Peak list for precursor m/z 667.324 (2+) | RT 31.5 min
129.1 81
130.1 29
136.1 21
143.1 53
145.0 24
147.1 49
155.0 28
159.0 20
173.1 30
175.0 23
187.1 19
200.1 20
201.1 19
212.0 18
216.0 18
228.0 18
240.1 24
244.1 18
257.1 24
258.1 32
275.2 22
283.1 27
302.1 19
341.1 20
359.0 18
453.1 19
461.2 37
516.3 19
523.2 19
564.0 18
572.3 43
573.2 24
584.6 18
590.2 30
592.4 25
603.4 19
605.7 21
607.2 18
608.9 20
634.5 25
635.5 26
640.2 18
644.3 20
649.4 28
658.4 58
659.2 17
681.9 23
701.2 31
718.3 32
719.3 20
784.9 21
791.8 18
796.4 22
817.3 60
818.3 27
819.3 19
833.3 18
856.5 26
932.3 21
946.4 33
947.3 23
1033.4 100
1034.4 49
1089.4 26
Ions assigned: 1033.4: y8, 129.1: y1-H2O, 817.3: y6, 658.4: p-H2O^2, 1034.4: y8 M+1, 147.1: y1, 461.2: y3, 946.4: y7, 258.1: y2-NH3, 718.3: y5, 701.2: y5-NH3, 173.1: b2, 590.2: y4, 155.0: b2-H2O, 818.3: y6 M+1, 283.1: b3-H2O, 257.1: y2-H2O, 145.0: a2, 947.3: y7 M+1, 275.2: y2, 159.0: Imm-W
Candidates, best first: {"ATQSEVQEWQK": "near certain, 99%"}
Modifications: none; Share of listed intensity explained: 46%; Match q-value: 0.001; Order not shown by the fragments: A1-T2

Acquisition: The sample material stems from Exaiptasia diaphana. Peptides were generated by digestion with trypsin. For these measurements the instrument was Orbitrap Fusion Lumos and fragmentation was done by HCD. The fragment scans are low resolution (about ±0.5 m/z).